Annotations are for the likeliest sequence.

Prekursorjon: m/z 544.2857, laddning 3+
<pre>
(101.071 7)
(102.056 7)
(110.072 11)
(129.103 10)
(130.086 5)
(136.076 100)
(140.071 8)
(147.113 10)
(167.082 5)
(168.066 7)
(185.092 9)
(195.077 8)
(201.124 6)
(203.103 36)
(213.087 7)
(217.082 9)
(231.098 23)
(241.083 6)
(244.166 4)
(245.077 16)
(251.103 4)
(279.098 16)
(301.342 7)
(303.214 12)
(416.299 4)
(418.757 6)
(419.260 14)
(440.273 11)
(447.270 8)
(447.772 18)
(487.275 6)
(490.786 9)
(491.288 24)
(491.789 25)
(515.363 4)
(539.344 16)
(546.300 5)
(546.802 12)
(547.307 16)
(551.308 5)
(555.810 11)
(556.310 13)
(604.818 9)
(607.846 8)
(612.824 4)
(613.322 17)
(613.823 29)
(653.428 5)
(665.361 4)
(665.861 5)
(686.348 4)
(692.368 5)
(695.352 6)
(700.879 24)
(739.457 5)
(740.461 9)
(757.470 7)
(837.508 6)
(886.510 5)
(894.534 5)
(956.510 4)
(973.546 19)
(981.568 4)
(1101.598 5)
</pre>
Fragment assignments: a2 (203.103), y12^2 (700.879), b2 (231.098), y8 (973.546), y2 (303.214), y1 (147.113), y1-18 (129.103), y10^2 (607.846), y6 (757.470), immonium Q (101.071), immonium E (102.056), b2-18 (213.087), y8^2 (487.275), y7 (886.510), y11^2 M+1 (665.861), y9 (1101.598), y1-17 (130.086), y9^2 (551.308), y12-17^2 (692.368), y11^2 (665.361), y3 (416.299), y4 (515.363), y8-17 (956.510)
Interpretation: TEADLQSENQVLRK (0.99)
Mods: none
Explained intensity: 30%
Bonds covered: 11 of 13
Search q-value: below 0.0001
Species: Mus musculus
Precursor neutral mass: 1629.835 Da
Stretches of unproven order: T1-E2, N9-Q10

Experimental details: Derived from Mus musculus. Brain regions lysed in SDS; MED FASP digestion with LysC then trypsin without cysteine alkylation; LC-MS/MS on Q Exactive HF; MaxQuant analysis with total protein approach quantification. Conditions of this sample: strain: C57BL/10J; extract: SDS lysate, MED FASP LysC and trypsin digest. The proteins were cleaved with trypsin. Fragmentation by HCD; spectra measured on Q Exactive HF.